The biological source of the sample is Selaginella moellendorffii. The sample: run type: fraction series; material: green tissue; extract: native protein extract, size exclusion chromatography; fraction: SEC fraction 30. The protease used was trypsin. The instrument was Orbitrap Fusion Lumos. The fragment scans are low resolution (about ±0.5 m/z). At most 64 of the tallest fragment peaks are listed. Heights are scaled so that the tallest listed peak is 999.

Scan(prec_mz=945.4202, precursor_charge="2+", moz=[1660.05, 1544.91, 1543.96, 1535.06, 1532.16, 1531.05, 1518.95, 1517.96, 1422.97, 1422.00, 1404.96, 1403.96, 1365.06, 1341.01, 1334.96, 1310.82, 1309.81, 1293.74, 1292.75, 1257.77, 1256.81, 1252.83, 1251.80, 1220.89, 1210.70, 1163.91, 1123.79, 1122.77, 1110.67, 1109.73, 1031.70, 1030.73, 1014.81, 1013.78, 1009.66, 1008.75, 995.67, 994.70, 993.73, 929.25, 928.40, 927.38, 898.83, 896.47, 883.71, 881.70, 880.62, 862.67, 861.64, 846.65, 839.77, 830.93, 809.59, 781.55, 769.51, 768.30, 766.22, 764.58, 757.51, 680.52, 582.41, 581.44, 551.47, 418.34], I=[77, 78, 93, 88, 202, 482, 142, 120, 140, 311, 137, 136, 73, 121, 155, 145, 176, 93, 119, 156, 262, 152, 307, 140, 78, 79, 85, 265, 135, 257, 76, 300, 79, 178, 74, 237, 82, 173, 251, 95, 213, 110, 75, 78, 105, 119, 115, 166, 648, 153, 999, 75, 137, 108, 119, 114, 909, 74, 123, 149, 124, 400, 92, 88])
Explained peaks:
| m/z | ion |
|---|---|
| 418.34 | y4 |
| 581.44 | y5 |
| 582.41 | y5 isotope |
| 680.52 | y6 |
| 764.58 | b7-NH3 |
| 781.55 | b7 |
| 809.59 | y7 |
| 880.62 | y8 |
| 896.47 | b8 |
| 994.70 | y9 |
| 995.67 | y9 isotope |
| 1109.73 | y10 |
| 1110.67 | y10 isotope |
| 1210.70 | b11 |
| 1256.81 | y11 |
| 1257.77 | y11 isotope |
| 1292.75 | b12-NH3 |
| 1293.74 | b12-NH3 isotope |
| 1309.81 | b12 |
| 1310.82 | b12 isotope |
| 1403.96 | y12 |
| 1404.96 | y12 isotope |
| 1517.96 | y13 |
| 1518.95 | y13 isotope |
| 1543.96 | b14 |
| 1544.91 | b14 isotope |
Peptide matches: {"DSGINFFDNAEVYAN[Deamidated]GR": "very likely"}
Mods: deamidation on N15 | Chemical formula: C82H116N22O30 | Calculated mass: 1888.8228 Da | Share of listed intensity explained: 31% | Bonds covered: 11 of 16 | Taxon: Selaginella moellendorffii | Neutral mass: 1888.826 Da